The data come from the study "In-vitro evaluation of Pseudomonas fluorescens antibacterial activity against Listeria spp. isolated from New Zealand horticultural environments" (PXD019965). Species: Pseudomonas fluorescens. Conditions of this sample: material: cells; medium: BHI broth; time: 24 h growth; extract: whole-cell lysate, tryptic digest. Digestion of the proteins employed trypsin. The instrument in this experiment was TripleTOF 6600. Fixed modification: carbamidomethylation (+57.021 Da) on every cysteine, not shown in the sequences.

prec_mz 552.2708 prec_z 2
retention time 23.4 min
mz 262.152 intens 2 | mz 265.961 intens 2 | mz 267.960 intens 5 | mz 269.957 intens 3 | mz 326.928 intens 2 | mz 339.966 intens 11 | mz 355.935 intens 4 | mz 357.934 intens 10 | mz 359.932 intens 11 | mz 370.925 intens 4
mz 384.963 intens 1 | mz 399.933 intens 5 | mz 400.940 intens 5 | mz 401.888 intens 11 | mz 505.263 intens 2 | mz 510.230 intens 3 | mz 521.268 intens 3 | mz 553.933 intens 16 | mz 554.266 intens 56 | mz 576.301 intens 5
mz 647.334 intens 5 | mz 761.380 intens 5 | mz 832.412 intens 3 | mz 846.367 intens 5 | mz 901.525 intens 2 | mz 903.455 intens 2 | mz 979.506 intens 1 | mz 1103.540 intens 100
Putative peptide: EAAANAAKASEA - 90%
Modifications: none
Elemental formula: C44H74N14O19
Monoisotopic mass: 1102.5255 Da
Error: +1.4 ppm
Source protein: Glutaredoxin (grxD, A0A5E6TI38)
Peak labels:
y5	505.26
b6-H2O	510.23
y6	576.30
y7	647.33
y8	761.38
y9	832.41
y10	903.46
precursor	1103.54